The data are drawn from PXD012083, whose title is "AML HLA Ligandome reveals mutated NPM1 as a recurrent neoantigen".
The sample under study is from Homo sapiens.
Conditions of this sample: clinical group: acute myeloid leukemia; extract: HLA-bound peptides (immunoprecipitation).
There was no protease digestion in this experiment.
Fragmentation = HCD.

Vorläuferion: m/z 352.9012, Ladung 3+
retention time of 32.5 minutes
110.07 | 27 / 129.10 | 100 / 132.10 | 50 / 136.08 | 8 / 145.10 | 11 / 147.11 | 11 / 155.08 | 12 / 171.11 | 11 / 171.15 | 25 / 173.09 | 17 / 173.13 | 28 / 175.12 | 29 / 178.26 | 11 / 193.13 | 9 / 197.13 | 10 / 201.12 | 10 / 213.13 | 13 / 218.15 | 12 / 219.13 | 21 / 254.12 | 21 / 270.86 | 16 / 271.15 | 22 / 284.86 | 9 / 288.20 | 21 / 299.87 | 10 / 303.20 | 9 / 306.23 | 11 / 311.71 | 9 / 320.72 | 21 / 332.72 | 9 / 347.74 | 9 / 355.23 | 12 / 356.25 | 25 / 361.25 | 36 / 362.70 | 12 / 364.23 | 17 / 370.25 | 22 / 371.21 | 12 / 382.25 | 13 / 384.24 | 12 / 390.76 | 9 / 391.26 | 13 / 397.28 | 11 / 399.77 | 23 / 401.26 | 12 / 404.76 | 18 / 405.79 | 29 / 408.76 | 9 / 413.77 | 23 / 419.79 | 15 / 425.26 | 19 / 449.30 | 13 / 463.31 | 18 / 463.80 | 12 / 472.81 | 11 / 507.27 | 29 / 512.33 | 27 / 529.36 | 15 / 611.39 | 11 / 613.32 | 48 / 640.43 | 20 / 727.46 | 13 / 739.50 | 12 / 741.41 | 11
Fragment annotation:
y1: 132.10
y2: 219.13
b2: 271.15
b3: 384.24
b4: 512.33
b5: 640.43
b5++: 320.72
b6: 739.50
b6++: 370.25
b7++: 419.79
b8++: 463.31
y2-H2O: 201.12
b2-NH3: 254.12
b5-H2O++: 311.71
b6-H2O++: 361.25
ID: NRIKKVVSI, 99%
PTMs: none
Error: +0.2 ppm
Explained intensity: 27%
Bonds covered: 7 of 8
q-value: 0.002
Source protein: AP-1 complex subunit gamma-1 (AP1G1, O43747)
Residues: 542-550
Protein's organism: Homo sapiens
Observed mass: 1055.682 Da